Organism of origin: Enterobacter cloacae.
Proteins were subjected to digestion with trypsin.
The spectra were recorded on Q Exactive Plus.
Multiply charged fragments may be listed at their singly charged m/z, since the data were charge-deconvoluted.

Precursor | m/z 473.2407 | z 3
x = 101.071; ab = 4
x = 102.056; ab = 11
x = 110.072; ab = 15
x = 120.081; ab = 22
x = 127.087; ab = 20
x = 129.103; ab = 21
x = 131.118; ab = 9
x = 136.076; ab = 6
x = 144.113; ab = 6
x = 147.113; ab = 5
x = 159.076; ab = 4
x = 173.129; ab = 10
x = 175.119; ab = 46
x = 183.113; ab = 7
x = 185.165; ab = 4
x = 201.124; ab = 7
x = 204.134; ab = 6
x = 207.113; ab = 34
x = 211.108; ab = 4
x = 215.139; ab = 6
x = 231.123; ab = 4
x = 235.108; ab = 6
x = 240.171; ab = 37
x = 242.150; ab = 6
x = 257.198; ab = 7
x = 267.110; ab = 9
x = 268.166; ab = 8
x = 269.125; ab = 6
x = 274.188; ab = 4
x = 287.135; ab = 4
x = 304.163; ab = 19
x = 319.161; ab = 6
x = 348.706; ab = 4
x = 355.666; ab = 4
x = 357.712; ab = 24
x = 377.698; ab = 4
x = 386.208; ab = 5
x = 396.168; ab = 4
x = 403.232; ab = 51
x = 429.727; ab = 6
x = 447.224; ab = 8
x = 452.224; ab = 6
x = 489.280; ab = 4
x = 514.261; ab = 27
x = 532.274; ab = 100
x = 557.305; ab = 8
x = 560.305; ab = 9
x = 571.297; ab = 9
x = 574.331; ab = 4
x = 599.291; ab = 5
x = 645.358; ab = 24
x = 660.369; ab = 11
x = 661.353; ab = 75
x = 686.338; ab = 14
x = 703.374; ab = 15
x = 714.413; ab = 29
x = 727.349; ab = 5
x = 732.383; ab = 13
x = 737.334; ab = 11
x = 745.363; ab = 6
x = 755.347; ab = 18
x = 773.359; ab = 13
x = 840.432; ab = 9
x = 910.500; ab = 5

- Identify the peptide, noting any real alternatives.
  1. GKHEFSSIEVER (0.98)

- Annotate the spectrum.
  {"102.06": "immonium E", "110.07": "immonium H", "120.08": "immonium F", "173.13": "int SI-CO", "175.12": "y1", "183.11": "int SI-H2O", "201.12": "int SI", "207.11": "int FS-CO", "235.11": "int FS", "267.11": "int HE", "287.14": "y2-NH3", "304.16": "y2", "386.21": "y3-NH3", "403.23": "y3", "452.22": "b4", "514.26": "y4-H2O", "532.27": "y4", "571.30": "a5", "599.29": "b5", "645.36": "y5", "732.38": "y6", "745.36": "a7", "755.35": "b7-H2O", "773.36": "b7"}